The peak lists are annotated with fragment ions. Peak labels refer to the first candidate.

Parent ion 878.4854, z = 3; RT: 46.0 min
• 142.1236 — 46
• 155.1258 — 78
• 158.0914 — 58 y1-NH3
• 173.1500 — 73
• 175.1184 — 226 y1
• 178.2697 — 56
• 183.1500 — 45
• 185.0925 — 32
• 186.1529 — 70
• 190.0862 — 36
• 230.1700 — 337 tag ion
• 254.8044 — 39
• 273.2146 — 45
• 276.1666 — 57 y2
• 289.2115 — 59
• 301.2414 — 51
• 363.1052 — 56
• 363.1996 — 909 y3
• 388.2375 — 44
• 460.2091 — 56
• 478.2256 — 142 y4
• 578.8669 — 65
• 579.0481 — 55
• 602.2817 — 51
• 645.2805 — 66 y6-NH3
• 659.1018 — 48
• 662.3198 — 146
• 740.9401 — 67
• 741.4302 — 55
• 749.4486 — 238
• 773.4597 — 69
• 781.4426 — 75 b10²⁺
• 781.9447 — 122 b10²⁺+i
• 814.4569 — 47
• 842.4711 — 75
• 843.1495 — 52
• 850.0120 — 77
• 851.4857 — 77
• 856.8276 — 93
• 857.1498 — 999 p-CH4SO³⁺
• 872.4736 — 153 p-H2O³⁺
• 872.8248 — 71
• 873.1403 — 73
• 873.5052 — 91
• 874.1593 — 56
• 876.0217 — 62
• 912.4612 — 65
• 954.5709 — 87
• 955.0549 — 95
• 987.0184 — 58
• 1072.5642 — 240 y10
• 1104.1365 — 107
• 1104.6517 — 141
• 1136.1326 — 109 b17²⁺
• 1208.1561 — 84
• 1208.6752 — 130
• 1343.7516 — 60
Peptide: (tmt)-SGM(ox)K(tmt)IGRIEDVTPIPSDSTR 0.90
Elemental formula: C106[13C]8H195N29[15N]2O37S
Monoisotopic mass: 2632.4260 Da
Precursor mass error: +3.2 ppm
Share of listed intensity explained: 52%
Backbone bonds with an ion: 5 of 19
Order not shown by the fragments: S1-D10, V11-S16

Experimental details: The study's record names Homo sapiens and Rattus norvegicus. Digest: Arg-C. The instrument in this experiment was Orbitrap Fusion Lumos; ions were fragmented by HCD.